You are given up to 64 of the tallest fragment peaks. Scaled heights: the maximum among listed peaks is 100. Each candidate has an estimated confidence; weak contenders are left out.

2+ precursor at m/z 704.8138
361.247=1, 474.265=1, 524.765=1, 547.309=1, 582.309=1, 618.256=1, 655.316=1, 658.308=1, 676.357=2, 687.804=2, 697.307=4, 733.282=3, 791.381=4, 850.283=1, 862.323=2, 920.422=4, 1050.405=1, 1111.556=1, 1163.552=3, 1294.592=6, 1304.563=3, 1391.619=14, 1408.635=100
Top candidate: NMN[+0.9840]KEDEGEITK
Certainty: 0.98
Modifications: deamidation on N3 | Chemical formula: C56H93N15O25S | Calculated mass: 1407.6188 Da | Precursor mass error: -4.1 ppm | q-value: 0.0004 | Protein match: Tenascin (TNC, P24821) | Position in protein: 748-759 | Protein's organism: Homo sapiens | Precursor neutral mass: 1407.613 Da
Fragment matches:
- y3, 361.247
- y5, 547.309
- y6, 676.357
- y7, 791.381
- y8, 920.422
- y9++, 524.765
- y10, 1163.552
- y11, 1294.592
- b5, 618.256
- b6, 733.282
- b7, 862.323
- p, 1408.635

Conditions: The sample is from Homo sapiens. The sample was digested using trypsin. Acquisition was done on timsTOF Pro. Fragment peaks have been charge-reduced to 1+ wherever their charge could be determined.